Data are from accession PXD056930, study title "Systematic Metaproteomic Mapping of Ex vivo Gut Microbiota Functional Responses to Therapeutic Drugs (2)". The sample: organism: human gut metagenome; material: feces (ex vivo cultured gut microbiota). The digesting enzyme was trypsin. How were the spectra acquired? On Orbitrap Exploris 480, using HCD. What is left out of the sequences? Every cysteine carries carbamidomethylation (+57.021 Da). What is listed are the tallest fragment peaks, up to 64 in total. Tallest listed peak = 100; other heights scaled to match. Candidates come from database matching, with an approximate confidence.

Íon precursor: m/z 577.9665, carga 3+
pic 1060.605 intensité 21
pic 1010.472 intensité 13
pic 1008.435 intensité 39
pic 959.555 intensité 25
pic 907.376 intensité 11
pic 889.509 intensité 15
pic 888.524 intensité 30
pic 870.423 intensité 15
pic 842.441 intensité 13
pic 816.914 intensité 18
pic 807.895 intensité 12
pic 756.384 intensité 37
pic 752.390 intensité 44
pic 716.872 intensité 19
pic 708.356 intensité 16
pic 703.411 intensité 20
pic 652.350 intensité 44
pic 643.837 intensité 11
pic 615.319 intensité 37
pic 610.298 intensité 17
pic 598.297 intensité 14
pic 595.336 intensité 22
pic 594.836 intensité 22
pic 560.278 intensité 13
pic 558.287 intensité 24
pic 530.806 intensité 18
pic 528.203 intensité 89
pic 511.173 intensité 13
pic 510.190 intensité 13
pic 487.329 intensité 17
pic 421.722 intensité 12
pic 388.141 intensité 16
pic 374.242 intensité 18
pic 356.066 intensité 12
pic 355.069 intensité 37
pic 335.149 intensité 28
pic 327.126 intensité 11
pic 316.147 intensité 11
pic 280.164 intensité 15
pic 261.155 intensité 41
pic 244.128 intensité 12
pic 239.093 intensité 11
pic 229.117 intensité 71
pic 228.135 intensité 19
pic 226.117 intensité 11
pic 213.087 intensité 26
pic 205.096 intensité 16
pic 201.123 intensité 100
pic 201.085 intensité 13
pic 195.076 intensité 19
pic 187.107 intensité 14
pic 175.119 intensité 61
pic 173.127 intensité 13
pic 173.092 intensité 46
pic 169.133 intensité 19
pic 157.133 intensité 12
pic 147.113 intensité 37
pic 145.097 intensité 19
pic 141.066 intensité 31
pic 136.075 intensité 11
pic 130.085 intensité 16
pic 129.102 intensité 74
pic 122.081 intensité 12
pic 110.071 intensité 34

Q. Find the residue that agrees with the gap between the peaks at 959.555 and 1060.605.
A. A gap of 101.050 fits threonine (T), residue mass 101.048.

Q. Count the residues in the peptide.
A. A total of 17 residues.

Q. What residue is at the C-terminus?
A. Arginine, symbol R.

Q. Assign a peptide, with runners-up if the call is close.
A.
- VEAEN(deam)GATAGKTDLAKR - confident, 98%

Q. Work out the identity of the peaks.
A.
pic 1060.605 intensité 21 [y10]
pic 1010.472 intensité 13 [unassigned]
pic 1008.435 intensité 39 [unassigned]
pic 959.555 intensité 25 [y9]
pic 907.376 intensité 11 [unassigned]
pic 889.509 intensité 15 [unassigned]
pic 888.524 intensité 30 [y8]
pic 870.423 intensité 15 [unassigned]
pic 842.441 intensité 13 [unassigned]
pic 816.914 intensité 18 [y16²⁺]
pic 807.895 intensité 12 [unassigned]
pic 756.384 intensité 37 [unassigned]
pic 752.390 intensité 44 [y15²⁺]
pic 716.872 intensité 19 [y14²⁺]
pic 708.356 intensité 16 [y14-NH3²⁺]
pic 703.411 intensité 20 [y6]
pic 652.350 intensité 44 [y13²⁺]
pic 643.837 intensité 11 [y13-NH3²⁺]
pic 615.319 intensité 37 [unassigned]
pic 610.298 intensité 17 [unassigned]
pic 598.297 intensité 14 [unassigned]
pic 595.336 intensité 22 [y12²⁺ iso1]
pic 594.836 intensité 22 [y12²⁺]
pic 560.278 intensité 13 [unassigned]
pic 558.287 intensité 24 [unassigned]
pic 530.806 intensité 18 [y10²⁺]
pic 528.203 intensité 89 [unassigned]
pic 511.173 intensité 13 [unassigned]
pic 510.190 intensité 13 [unassigned]
pic 487.329 intensité 17 [y4]
pic 421.722 intensité 12 [unassigned]
pic 388.141 intensité 16 [unassigned]
pic 374.242 intensité 18 [unassigned]
pic 356.066 intensité 12 [unassigned]
pic 355.069 intensité 37 [unassigned]
pic 335.149 intensité 28 [unassigned]
pic 327.126 intensité 11 [unassigned]
pic 316.147 intensité 11 [unassigned]
pic 280.164 intensité 15 [unassigned]
pic 261.155 intensité 41 [unassigned]
pic 244.128 intensité 12 [ATA internal]
pic 239.093 intensité 11 [unassigned]
pic 229.117 intensité 71 [b2]
pic 228.135 intensité 19 [unassigned]
pic 226.117 intensité 11 [ATA-H2O internal]
pic 213.087 intensité 26 [unassigned]
pic 205.096 intensité 16 [unassigned]
pic 201.123 intensité 100 [a2]
pic 201.085 intensité 13 [unassigned]
pic 195.076 intensité 19 [unassigned]
pic 187.107 intensité 14 [unassigned]
pic 175.119 intensité 61 [y1]
pic 173.127 intensité 13 [unassigned]
pic 173.092 intensité 46 [unassigned]
pic 169.133 intensité 19 [unassigned]
pic 157.133 intensité 12 [unassigned]
pic 147.113 intensité 37 [unassigned]
pic 145.097 intensité 19 [unassigned]
pic 141.066 intensité 31 [unassigned]
pic 136.075 intensité 11 [unassigned]
pic 130.085 intensité 16 [unassigned]
pic 129.102 intensité 74 [unassigned]
pic 122.081 intensité 12 [unassigned]
pic 110.071 intensité 34 [unassigned]

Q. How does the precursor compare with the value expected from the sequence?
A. The mass error is -1.3 ppm, as the calculated m/z is 577.9672.